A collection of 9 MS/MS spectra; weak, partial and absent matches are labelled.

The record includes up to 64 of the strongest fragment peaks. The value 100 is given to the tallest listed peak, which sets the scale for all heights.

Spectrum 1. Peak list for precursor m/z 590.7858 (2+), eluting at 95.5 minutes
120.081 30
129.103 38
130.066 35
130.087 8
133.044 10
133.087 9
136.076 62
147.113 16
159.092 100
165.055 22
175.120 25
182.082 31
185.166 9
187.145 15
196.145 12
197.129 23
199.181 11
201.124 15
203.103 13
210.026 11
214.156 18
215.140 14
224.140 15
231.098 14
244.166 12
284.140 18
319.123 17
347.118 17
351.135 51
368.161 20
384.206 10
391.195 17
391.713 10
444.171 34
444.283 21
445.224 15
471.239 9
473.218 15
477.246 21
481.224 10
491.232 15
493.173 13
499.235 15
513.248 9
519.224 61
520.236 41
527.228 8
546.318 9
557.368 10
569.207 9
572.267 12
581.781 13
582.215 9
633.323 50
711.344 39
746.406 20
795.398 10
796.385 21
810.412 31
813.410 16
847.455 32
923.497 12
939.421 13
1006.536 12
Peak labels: {"133.044": "imm. C(cam)", "136.076": "imm. Y", "159.092": "imm. W", "182.082": "y1+", "214.156": "a2+", "224.140": "b2-H2O+", "368.161": "y2+", "444.171": "internal-PWC(cam)", "491.232": "b7-H2O++", "572.267": "internal-KPWC(cam)", "581.781": "precursor-H2O++", "795.398": "b6-H2O+", "796.385": "b6-NH3+", "813.410": "b6+", "939.421": "y6+"}
Possible peptides: {"QLKPWC(cam)WY": "45%"}

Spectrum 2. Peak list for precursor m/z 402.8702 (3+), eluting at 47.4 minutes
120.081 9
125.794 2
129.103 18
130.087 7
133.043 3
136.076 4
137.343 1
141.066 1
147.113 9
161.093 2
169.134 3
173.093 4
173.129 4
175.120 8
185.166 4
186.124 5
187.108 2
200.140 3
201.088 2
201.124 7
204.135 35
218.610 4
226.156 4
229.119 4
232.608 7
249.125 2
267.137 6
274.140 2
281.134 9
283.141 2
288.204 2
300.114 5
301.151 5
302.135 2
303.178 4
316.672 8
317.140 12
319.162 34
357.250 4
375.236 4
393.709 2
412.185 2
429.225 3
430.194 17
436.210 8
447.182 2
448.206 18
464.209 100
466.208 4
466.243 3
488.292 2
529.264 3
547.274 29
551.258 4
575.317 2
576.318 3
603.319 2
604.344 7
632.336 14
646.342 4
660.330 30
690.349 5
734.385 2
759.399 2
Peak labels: {"120.081": "imm. F", "129.103": "y1-H2O+", "130.087": "y1-NH3+", "133.043": "a1+", "147.113": "y1+", "186.124": "y2-H2O+", "187.108": "y2-NH3+", "201.124": "internal-VE-CO", "204.135": "y2+", "229.119": "internal-VE", "232.608": "b3++", "274.140": "y5++", "281.134": "b4++", "300.114": "b2-NH3+", "301.151": "y3-H2O+", "302.135": "y3-NH3+", "317.140": "b2+", "319.162": "y3+", "430.194": "y4-H2O+", "436.210": "a3+", "447.182": "b3-NH3+", "448.206": "y4+", "464.209": "b3+", "529.264": "y5-H2O+", "547.274": "y5+", "632.336": "a5+", "646.342": "y6+", "660.330": "b5+", "759.399": "b6+"}
Possible peptides: {"C(cam)RFPVVEN(deam)GK": "99%"}
Mass error: +2.0 ppm; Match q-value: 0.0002; Order not shown by the fragments: C1-R2

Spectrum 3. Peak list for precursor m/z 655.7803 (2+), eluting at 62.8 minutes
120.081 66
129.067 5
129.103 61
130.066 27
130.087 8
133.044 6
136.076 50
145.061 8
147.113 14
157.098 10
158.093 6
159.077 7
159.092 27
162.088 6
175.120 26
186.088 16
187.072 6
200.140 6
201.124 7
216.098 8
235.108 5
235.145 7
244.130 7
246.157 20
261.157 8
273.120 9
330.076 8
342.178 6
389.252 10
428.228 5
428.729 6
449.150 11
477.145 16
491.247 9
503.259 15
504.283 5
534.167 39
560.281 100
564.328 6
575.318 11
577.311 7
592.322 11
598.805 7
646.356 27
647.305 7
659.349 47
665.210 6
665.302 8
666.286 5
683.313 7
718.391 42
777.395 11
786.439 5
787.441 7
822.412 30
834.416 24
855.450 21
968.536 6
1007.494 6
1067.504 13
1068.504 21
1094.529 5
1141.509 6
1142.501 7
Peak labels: {"120.081": "imm. F", "129.103": "y1-H2O+", "130.087": "y1-NH3+", "147.113": "y1+", "244.130": "y2-NH3+", "261.157": "y2+", "330.076": "b3+", "389.252": "y3+", "449.150": "a4+", "477.145": "b4+", "491.247": "y9++", "504.283": "y4+", "534.167": "b5+", "575.318": "y5+", "646.356": "y6+", "665.210": "b6+", "777.395": "y7+", "834.416": "y8+"}
Possible peptides: {"C(pyrocam)ADFGMAADKNK": "70%"}

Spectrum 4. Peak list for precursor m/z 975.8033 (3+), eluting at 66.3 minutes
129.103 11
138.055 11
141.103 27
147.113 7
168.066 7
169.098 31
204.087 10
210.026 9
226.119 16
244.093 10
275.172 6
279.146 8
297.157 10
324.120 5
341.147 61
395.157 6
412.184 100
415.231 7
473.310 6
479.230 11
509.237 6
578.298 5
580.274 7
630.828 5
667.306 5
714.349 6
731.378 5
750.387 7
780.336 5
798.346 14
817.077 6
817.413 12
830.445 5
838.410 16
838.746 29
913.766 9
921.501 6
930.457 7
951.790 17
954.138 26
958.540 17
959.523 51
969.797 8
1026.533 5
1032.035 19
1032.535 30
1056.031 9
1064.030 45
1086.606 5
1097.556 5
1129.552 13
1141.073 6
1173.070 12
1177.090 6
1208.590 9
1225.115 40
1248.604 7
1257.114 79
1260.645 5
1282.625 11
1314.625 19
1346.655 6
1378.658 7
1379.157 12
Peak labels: {"129.103": "y1-H2O+", "141.103": "a2+", "147.113": "y1+", "169.098": "b2+", "226.119": "internal-PQ", "244.093": "internal-QD", "275.172": "y3+", "279.146": "b3-H2O+", "297.157": "b3+", "341.147": "internal-PQD", "395.157": "b4-NH3+", "412.184": "b4+", "415.231": "y5-CH4SO+", "479.230": "y5+", "509.237": "b5+", "578.298": "y6+", "580.274": "b6+", "630.828": "y12++", "667.306": "b7+", "750.387": "y8+", "780.336": "b8-H2O+", "798.346": "b8+", "951.790": "y27+++", "954.138": "precursor-CH4SO+++", "969.797": "precursor-NH3+++", "1026.533": "y10+", "1032.035": "y20-CH4SO++", "1032.535": "y20-CH4SO++ 13C", "1064.030": "y20++", "1097.556": "y21-CH4SO++", "1129.552": "y21++", "1141.073": "y22-CH4SO++", "1173.070": "y22++", "1208.590": "y23++", "1225.115": "y24-CH4SO++", "1248.604": "y24-NH3++", "1257.114": "y24++", "1260.645": "y12+", "1282.625": "y25-CH4SO++", "1314.625": "y25++", "1346.655": "y26-CH4SO++", "1378.658": "y26++", "1379.157": "y26++ 13C"}
Possible peptides: {"APQDPASMPC(cam)TRPPSAPHYLTAVGM(ox)GAK as its M+1 isotope": "99%"}
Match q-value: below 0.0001; Order not shown by the fragments: P9-A16, P17-H18, Y19-L20, T21-A22, G24-M25, G26-A27

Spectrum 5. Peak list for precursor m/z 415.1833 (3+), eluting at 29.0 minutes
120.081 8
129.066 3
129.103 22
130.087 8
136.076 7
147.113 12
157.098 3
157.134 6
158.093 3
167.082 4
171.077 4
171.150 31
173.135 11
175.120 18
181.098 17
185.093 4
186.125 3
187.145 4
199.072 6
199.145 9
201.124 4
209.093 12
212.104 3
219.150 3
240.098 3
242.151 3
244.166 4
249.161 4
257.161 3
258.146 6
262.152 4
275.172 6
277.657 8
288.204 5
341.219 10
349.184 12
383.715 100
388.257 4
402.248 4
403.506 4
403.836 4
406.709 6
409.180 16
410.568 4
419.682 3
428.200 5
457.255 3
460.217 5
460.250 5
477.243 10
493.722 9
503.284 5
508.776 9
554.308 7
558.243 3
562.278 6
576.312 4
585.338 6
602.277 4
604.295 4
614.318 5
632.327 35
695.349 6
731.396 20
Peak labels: {"158.093": "y1-NH3+", "175.120": "y1+", "240.098": "b2-H2O+", "262.152": "y2+", "349.184": "y3+", "409.180": "precursor-H2O+++", "428.200": "y7++", "460.217": "y4-NH3+", "477.243": "y4+", "493.722": "y8++", "558.243": "y9++", "576.312": "y5+"}
Possible peptides: {"QEMQEVQSSR + a sodium ion in place of a proton (+21.982 Da) (site open)": "90%"}

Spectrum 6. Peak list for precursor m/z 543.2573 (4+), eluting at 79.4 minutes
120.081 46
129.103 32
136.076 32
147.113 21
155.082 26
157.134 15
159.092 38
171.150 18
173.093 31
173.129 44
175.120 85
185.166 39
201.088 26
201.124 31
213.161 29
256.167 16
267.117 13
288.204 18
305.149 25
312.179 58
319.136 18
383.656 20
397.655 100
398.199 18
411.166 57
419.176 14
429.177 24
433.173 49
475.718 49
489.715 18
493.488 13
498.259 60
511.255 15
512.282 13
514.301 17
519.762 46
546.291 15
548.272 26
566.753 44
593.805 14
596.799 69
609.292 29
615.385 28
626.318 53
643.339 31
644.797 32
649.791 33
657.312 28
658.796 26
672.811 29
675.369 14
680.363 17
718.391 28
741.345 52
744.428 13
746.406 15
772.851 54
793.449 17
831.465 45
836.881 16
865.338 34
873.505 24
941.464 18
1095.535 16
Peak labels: none made
Possible peptides: none found

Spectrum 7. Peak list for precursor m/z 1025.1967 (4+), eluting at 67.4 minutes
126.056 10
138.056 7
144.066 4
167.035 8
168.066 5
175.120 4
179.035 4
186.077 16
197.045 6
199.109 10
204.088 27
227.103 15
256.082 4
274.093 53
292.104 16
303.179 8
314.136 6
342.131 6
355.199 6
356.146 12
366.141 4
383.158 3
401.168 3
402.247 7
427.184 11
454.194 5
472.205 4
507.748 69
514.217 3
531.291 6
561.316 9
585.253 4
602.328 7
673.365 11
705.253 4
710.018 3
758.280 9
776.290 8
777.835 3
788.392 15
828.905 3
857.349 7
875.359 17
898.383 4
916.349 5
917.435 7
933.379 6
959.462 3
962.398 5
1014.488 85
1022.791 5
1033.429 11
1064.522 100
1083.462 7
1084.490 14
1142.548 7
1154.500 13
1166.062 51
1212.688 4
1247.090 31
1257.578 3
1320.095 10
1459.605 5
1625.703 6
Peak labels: {"175.120": "y1+", "199.109": "internal-PT", "227.103": "internal-PE", "303.179": "y3+", "314.136": "internal-PTD", "342.131": "internal-PED", "355.199": "internal-PEK", "356.146": "internal-PEE", "401.168": "internal-PTDS", "402.247": "y4+", "427.184": "internal-APEE", "472.205": "internal-PTDSA", "507.748": "y10++", "531.291": "y5+", "602.328": "y6+", "673.365": "y7+", "705.253": "b7+", "758.280": "b8-H2O+", "776.290": "b8+", "788.392": "y8+", "857.349": "b9-H2O+", "875.359": "b9+", "917.435": "y9+", "962.398": "b10+", "1014.488": "y10+", "1033.429": "b11+", "1084.490": "y22++", "1142.548": "y12+", "1257.578": "y13+", "1320.095": "y27++", "1459.605": "b15+"}
Possible peptides: {"EGGDSMQAVSAPEEAPTDSAPEKPSDAGEDGAPEDAAEVGAR": "90%"}
Mass error: +0.3 ppm; Order not shown by the fragments: E1-Q7, P12-A15, P16-A20, P21-E29, G31-A32, G40-A41

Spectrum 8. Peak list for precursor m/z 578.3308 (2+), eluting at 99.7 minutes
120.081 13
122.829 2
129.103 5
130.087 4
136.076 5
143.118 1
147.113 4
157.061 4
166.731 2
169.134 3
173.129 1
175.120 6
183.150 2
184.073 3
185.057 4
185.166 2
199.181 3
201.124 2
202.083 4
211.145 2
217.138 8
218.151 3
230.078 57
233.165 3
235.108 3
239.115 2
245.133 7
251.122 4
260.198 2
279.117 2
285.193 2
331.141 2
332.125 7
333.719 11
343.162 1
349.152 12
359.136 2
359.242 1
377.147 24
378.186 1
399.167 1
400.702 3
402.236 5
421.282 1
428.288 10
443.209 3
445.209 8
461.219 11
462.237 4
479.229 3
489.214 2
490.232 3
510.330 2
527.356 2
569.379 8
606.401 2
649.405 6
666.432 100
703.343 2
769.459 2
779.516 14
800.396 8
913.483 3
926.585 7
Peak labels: {"120.081": "imm. F", "175.120": "y1+", "183.150": "internal-LP-CO", "202.083": "a2+", "211.145": "internal-LP", "230.078": "b2+", "285.193": "y5++", "333.719": "y6++", "349.152": "a3+", "359.136": "b3-H2O+", "359.242": "y3+", "377.147": "b3+", "421.282": "internal-LPPI", "462.237": "a4+", "490.232": "b4+", "569.379": "y5+", "649.405": "y6-NH3+", "666.432": "y6+", "779.516": "y7+", "926.585": "y8+"}
Possible peptides: {"N(deam)NFLPPIIAR": "50%", "NN(deam)FLPPIIAR": "45%"}
The peaks do not settle the modification site.

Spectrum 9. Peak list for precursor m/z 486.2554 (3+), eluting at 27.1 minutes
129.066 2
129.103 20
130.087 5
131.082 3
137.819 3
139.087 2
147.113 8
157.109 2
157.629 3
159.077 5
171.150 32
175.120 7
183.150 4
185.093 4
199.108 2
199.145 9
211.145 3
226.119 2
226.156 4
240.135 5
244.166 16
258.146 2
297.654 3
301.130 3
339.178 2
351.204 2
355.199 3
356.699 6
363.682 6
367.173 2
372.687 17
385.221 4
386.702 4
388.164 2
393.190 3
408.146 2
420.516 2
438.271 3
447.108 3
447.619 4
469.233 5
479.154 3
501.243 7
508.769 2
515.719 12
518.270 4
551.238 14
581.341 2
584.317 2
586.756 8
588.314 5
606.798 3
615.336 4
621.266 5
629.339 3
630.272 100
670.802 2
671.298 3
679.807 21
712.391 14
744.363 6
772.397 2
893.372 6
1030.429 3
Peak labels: {"129.103": "y1-H2O+", "130.087": "y1-NH3+", "147.113": "y1+", "226.156": "y2-H2O+", "244.166": "y2+", "355.199": "y3-H2O+", "356.699": "y6++", "363.682": "b6-H2O++", "372.687": "b6++", "469.233": "internal-PLEE", "501.243": "b4+", "606.798": "b10++", "615.336": "y5+", "629.339": "b5+", "712.391": "y6+", "744.363": "b6+"}
Possible peptides: {"RSEQKDPLEEPK as its M+1 isotope": "99%"}
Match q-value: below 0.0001; Order not shown by the fragments: R1-Q4, L8-E10

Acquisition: Source organism: Homo sapiens. A375 cells labeled with Siglec-9-APEX2-Fc or mutant bait (biotin-phenol/H2O2), lysed, biotinylated proteins enriched on streptavidin beads, on-bead trypsin digestion, C18 StageTip desalting; label-free LC-MS/MS on Q Exactive. Digestion of the proteins employed trypsin. Instrument = Q Exactive; fragmentation = HCD.